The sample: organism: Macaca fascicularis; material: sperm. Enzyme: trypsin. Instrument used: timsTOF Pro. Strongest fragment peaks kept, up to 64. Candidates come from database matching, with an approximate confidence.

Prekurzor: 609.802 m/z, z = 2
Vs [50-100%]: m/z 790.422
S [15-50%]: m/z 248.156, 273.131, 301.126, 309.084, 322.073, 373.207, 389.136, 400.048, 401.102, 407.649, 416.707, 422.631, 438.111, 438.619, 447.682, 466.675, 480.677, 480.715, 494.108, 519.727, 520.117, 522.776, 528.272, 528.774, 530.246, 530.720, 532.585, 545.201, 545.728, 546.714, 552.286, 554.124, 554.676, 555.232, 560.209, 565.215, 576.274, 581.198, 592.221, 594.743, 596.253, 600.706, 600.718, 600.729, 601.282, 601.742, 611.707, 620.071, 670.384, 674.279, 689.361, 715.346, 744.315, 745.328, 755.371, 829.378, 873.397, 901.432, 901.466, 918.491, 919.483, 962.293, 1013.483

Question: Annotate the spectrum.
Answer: y2 (248.156); a2 (273.131); b2 (301.126); y9^2 (528.272); y9^2 13C (528.774); parent-NH3^2 (601.282); b6 (744.315); y7 (790.422); y8-NH3 (901.466); y8 (918.491)

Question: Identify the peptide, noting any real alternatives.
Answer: {"YHQTDVQVTK": 0.99}

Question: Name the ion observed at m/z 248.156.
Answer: That peak, m/z 248.156, is y2: the last 2 residues (TK), charge 1+.

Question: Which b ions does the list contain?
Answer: b2 and b6.

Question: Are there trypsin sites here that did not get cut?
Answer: No missed cleavages.